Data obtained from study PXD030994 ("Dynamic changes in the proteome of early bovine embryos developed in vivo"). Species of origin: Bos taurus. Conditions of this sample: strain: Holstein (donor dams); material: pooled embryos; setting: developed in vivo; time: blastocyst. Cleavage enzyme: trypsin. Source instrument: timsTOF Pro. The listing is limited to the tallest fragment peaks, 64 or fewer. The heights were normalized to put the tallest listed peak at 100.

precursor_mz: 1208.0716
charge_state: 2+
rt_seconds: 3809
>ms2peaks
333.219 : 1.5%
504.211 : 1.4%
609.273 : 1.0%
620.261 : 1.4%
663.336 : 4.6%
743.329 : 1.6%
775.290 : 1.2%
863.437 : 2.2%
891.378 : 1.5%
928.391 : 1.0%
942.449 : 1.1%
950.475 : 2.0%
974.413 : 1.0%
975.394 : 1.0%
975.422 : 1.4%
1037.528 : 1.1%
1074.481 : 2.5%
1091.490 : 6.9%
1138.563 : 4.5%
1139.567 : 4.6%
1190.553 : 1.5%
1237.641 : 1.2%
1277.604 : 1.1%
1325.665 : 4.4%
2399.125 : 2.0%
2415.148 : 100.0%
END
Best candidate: MSGDLSSNVTVSVTSSSISSGVASR (90%)
Formula: C96H167N29O41S
Bonds covered: 9 of 24
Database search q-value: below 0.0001
Protein match: Keratin 2 (KRT2, G3MZ71)
Location: 491-515
Taxon: Bos taurus
Order taken from the database: M1-L5, S6-V9, T10-V11, S17-I18, S19-R25
Fragment matches:
m/z 663.336: y7
m/z 863.437: y9
m/z 950.475: y10
m/z 1037.528: y11
m/z 1138.563: y12
m/z 1237.641: y13
m/z 504.211: b5
m/z 891.378: b9
m/z 1091.490: b11
m/z 1277.604: b13
m/z 775.290: b8-NH3
m/z 974.413: b10-H2O
m/z 975.422: b10-NH3
m/z 1074.481: b11-NH3
m/z 2415.148: prec
m/z 1139.567: y12+i